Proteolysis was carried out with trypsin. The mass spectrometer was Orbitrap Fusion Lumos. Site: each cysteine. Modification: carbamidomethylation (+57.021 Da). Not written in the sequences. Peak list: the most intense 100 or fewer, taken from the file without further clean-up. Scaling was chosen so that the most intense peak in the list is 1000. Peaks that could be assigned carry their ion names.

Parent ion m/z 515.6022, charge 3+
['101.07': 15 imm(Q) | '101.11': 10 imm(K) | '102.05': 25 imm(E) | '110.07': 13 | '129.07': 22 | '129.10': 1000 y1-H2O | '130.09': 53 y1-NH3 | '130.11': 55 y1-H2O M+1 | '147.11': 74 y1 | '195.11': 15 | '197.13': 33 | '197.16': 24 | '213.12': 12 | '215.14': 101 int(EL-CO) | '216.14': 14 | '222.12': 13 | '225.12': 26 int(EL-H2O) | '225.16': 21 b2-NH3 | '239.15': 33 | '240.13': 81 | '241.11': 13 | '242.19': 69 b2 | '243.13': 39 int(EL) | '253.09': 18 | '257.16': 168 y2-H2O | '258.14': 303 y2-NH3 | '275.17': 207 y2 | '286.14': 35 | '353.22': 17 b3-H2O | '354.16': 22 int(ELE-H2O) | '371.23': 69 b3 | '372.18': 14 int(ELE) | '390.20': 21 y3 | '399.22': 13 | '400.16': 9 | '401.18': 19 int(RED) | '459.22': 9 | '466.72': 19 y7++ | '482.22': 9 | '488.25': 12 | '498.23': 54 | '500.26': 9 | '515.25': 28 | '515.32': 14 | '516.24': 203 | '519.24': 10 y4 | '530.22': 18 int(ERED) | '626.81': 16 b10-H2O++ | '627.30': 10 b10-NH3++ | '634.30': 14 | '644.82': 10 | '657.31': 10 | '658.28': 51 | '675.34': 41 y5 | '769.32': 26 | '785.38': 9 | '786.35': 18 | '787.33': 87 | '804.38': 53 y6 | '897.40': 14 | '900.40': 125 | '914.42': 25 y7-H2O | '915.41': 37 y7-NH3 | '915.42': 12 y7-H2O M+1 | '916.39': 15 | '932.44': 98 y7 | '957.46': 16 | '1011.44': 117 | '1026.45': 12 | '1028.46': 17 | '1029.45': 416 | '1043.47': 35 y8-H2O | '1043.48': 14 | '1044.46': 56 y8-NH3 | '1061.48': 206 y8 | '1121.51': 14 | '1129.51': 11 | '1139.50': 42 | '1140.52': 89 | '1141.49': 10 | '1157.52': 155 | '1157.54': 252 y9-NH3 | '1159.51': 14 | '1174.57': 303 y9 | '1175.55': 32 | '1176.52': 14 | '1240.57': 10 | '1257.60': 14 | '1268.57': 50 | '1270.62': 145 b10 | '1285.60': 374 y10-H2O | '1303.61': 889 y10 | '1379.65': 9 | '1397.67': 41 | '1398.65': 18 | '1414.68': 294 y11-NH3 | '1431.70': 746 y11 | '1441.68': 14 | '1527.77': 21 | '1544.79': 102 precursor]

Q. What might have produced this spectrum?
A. IKELEQEREDQK
Reliability: 0.99